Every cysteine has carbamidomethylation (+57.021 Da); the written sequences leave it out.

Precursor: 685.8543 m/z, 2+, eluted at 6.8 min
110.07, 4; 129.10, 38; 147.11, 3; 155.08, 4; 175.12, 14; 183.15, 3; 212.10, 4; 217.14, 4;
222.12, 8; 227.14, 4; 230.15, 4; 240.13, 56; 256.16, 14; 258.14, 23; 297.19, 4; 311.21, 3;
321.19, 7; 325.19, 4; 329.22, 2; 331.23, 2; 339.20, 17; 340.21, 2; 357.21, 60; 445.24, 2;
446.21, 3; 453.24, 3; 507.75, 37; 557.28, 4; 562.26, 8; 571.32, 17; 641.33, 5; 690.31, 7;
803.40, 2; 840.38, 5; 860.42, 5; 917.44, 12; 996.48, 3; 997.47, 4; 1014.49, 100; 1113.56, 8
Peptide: EKVPGGLQGSQDR
Conf.: 0.99
PTMs: none
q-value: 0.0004
Protein's organism: Homo sapiens
Neutral mass: 1369.694 Da
Order taken from the database: E1-K2, G9-D12
Annotation: internal PG 155.08; y1 175.12; internal PGG 212.10; a2 230.15; b2-H2O 240.13; b2 258.14; internal PGGL 325.19; a3 329.22; b3-H2O 339.20; b3 357.21; internal PGGLQ 453.24; y10++ 507.75; y11++ 557.28; y5 562.26; y6 690.31; y7 803.40; y8 860.42; y9 917.44; y10-H2O 996.48; y10-NH3 997.47; y10 1014.49; y11 1113.56

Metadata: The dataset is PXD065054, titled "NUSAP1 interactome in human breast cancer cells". The biological material was derived from Homo sapiens. Recorded for this sample: strain: MDA-MB-231; material: cell lysate; genotype: stable Flag-NUSAP1 expression; health: triple-negative breast cancer; treatment: MG132; dose: 10 µM; time: 6 h; extract: anti-Flag immunoprecipitation. The sample was digested using trypsin. MS/MS on Q Exactive HF, fragmentation by HCD.